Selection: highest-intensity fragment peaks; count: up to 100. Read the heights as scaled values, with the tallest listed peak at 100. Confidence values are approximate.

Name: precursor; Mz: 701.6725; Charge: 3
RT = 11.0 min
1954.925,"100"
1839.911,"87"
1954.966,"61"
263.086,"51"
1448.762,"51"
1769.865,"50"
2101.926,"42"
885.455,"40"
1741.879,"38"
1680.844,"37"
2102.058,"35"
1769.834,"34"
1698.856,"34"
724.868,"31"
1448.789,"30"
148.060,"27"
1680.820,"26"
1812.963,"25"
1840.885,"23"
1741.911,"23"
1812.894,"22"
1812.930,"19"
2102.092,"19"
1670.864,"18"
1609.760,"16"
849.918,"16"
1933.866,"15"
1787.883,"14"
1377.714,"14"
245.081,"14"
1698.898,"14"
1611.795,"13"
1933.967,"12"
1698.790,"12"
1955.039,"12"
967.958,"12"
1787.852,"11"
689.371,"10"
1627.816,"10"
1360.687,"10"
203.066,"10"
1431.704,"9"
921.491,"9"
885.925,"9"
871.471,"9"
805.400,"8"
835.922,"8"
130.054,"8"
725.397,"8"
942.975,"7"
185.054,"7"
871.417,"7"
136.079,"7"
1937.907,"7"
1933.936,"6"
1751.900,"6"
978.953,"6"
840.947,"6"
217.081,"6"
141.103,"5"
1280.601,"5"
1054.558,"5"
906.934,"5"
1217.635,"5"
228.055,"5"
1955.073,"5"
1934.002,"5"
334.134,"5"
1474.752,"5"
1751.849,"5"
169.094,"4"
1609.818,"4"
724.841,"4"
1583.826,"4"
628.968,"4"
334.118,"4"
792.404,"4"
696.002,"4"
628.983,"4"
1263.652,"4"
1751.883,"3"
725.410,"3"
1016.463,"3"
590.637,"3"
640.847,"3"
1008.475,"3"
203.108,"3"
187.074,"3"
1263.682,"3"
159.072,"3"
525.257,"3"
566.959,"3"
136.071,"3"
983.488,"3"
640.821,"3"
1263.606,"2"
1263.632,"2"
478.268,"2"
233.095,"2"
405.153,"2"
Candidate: APGGGGKRYRAVYDYSAADE (90%)
Intensity explained: 36%
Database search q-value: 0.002
From protein: LIM and SH3 domain protein 1 (LASP1, Q14847)
Stretches of unproven order: G3-K7, R8-D14
Fragment assignments: [(130.054, "y1-H2O"), (141.103, "a2"), (148.060, "y1"), (169.094, "b2"), (245.081, "y2-H2O"), (263.086, "y2"), (334.118, "y3"), (405.153, "y4"), (525.257, "b7"), (696.002, "prec-NH3+++"), (724.868, "b14++"), (840.947, "b16-H2O++"), (849.918, "b16++"), (885.455, "b17++"), (967.958, "y18++"), (983.488, "b10-NH3"), (1016.463, "y19++"), (1054.558, "b11-NH3"), (1431.704, "b14-NH3"), (1448.762, "b14"), (1611.795, "b15"), (1680.820, "b16-H2O"), (1698.856, "b16"), (1741.879, "a17"), (1751.849, "b17-H2O"), (1769.865, "b17"), (1812.894, "a18"), (1840.885, "b18"), (1937.907, "b19-H2O")]

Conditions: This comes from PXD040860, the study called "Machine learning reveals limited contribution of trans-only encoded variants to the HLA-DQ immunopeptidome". The sample was prepared from Homo sapiens. Recorded for this sample: run type: fraction series; strain: IHW09063; material: HLA-homozygous B lymphoblastoid cells; medium: RPMI with 15% fetal bovine serum and sodium pyruvate; extract: HLA-DQ-bound peptides (SPVL3 antibody affinity eluate); fraction: RP-HPLC fraction 18. Keep in mind that nobody digested this sample with a protease before measuring it. Data acquired on TripleTOF 5600.